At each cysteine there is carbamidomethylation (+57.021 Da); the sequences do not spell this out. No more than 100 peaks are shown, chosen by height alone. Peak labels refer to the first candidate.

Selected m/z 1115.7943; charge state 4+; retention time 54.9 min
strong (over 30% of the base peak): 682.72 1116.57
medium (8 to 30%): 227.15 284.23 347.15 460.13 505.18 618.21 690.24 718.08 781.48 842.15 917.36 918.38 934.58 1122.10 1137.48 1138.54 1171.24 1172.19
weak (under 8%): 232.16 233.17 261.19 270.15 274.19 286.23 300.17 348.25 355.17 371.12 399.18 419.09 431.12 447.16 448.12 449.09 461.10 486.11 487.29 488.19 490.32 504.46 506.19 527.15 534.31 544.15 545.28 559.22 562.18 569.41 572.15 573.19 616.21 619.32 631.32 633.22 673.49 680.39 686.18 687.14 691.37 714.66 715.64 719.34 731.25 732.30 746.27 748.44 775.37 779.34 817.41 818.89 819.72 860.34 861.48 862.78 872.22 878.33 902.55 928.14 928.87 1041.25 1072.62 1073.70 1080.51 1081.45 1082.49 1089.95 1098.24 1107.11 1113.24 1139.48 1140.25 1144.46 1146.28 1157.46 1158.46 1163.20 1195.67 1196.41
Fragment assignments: 448.12: y4 | 505.18: y5 | 618.21: y6 | 731.25: y7 | 860.34: y8 | 917.36: y9 | 1080.51: y10 | 1137.48: y11 | 682.72: y13²⁺ | 718.08: y14²⁺ | 1122.10: y31³⁺ | 562.18: b5 | 690.24: b6 | 1171.24: b20²⁺ | 818.89: b21³⁺ | 544.15: b5-H2O | 506.19: y5 M+1 | 619.32: y6 M+1 | 691.37: b6 M+1 | 861.48: y8 M+1 | 1081.45: y10 M+1 | 1138.54: y11 M+1
Top hit: YPTSLKPFYM(+15.99)QPASDREDVVLCADLIAPEGYGEIIGGSER
Match confidence: confident
Calculated monoisotopic mass: 4459.1352 Da; Error: +2.9 ppm; Intensity explained: 36%; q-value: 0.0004; Source protein: Asparagine--tRNA ligase (asnS, P39772); Protein positions: 321-360; Organism: Bacillus subtilis; Residues the ladder does not order: Y1-L5, P7-Y9, M10-V20, C22-I26, P28-E29, G37-R40

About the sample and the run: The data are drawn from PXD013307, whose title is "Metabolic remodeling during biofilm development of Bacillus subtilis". This one is from Bacillus subtilis subsp. subtilis NCIB 3610 = ATCC 6051 = DSM 10. Sample details: strain: NCIB 3610; material: pellicle biofilm cells; time: 32 h. The protease used was trypsin. Fragmentation method: HCD. The fragment scans are low resolution (about ±0.5 m/z).